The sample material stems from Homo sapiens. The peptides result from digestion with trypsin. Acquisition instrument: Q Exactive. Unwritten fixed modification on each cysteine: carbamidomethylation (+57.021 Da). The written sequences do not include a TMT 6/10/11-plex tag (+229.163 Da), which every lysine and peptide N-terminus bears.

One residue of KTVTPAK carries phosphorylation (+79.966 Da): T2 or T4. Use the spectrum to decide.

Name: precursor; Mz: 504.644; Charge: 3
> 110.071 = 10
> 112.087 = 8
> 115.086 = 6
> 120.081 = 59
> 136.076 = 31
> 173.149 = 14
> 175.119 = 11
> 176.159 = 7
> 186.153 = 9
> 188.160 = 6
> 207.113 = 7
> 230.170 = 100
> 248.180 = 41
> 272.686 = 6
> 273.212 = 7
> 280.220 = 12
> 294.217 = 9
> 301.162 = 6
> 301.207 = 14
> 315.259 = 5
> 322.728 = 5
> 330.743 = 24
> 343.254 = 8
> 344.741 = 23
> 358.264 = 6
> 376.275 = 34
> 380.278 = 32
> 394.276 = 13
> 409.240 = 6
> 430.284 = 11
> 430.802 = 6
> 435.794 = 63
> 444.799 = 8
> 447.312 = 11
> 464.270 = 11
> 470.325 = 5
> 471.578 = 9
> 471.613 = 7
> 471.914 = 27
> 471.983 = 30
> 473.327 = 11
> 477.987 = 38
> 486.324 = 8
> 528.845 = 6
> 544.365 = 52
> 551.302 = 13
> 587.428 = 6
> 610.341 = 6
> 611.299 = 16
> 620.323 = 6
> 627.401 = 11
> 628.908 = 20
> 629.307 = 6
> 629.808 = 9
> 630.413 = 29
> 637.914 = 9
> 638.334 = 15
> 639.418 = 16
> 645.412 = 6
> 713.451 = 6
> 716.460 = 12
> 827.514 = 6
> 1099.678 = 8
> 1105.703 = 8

So it is T4: KTVT(ph)PAK. Judged by b2^2+ at 344.741 and b3^2+ at 394.276, the fit is to T4 and not to T2.

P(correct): 99%
Assigned peaks:
| m/z | ion |
|---|---|
| 230.170 | tag ion |
| 272.686 | y3^2+ |
| 294.217 | b1^2+ |
| 344.741 | b2^2+ |
| 358.264 | y1-18 |
| 376.275 | y1 |
| 394.276 | b3^2+ |
| 430.284 | y2-17 |
| 435.794 | b4-98^2+ |
| 447.312 | y2 |
| 471.983 | precursor-98^3+ |
| 544.365 | y3 |
| 587.428 | b1 |
| 627.401 | y4-98 |
| 827.514 | y6-98 |